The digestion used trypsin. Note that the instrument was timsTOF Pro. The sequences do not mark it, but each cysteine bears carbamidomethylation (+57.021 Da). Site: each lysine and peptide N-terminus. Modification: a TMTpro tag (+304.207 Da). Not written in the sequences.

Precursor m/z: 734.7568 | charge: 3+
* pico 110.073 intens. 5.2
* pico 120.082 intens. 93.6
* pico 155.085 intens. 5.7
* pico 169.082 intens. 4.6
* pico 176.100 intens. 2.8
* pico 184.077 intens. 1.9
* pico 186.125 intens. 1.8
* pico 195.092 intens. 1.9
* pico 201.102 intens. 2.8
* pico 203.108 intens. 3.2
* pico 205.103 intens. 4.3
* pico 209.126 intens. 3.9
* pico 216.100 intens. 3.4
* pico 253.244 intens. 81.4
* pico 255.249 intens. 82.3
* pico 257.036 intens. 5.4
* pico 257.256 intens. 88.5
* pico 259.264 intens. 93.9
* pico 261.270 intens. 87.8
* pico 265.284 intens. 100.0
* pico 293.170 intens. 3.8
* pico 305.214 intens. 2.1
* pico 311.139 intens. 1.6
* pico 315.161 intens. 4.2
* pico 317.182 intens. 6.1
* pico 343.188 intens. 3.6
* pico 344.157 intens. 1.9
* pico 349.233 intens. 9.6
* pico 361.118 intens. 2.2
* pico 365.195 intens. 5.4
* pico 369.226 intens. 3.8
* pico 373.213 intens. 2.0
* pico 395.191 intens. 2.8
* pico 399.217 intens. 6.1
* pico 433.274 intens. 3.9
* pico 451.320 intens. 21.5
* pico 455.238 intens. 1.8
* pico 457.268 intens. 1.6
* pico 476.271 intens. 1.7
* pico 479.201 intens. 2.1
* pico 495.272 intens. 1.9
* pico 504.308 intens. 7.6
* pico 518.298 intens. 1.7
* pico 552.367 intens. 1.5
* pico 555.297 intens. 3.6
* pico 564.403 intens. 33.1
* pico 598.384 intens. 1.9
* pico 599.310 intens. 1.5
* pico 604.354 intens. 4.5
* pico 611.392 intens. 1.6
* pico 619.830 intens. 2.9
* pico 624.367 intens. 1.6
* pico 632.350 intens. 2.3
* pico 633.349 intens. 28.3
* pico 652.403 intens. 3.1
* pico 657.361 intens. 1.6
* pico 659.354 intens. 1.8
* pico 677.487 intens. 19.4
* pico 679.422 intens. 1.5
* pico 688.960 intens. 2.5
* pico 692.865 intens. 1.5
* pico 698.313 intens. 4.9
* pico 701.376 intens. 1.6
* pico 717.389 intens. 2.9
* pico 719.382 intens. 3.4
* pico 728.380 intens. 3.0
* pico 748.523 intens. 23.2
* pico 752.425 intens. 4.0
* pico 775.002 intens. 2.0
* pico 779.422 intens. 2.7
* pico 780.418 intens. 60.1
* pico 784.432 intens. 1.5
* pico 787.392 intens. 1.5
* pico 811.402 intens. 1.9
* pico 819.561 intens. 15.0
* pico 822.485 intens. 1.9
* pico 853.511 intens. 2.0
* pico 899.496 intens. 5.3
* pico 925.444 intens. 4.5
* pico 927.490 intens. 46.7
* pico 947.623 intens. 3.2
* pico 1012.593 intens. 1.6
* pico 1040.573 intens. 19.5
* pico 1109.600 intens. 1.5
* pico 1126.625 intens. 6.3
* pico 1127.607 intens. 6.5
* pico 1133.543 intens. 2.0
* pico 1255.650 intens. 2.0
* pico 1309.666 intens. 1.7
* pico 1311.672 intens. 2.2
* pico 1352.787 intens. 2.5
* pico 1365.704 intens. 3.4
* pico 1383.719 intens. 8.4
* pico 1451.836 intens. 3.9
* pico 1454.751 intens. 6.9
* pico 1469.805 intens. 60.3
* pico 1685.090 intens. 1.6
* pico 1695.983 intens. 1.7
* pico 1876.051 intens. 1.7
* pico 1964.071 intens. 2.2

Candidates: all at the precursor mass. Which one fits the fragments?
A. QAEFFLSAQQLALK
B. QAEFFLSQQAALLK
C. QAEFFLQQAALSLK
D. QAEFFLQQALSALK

B: QAEFFLSQQAALLK. Matched b and y ions: 11 for A, 16 for B, 8 for C and 8 for D.

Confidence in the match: very likely
Ions assigned:
| m/z | ion |
|---|---|
| 451.320 | y1 |
| 564.403 | y2 |
| 677.487 | y3 |
| 748.523 | y4 |
| 819.561 | y5 |
| 947.623 | y6 |
| 433.274 | b1 |
| 504.308 | b2 |
| 633.349 | b3 |
| 780.418 | b4 |
| 927.490 | b5 |
| 1040.573 | b6 |
| 1127.607 | b7 |
| 1255.650 | b8 |
| 1383.719 | b9 |
| 1454.751 | b10 |
| 1109.600 | b7-H2O |
| 1365.704 | b9-H2O |
| 752.425 | a4 |
| 899.496 | a5 |
| 344.157 | internal SQQ |
| 120.082 | imm(F) |
| 305.214 | intact tag |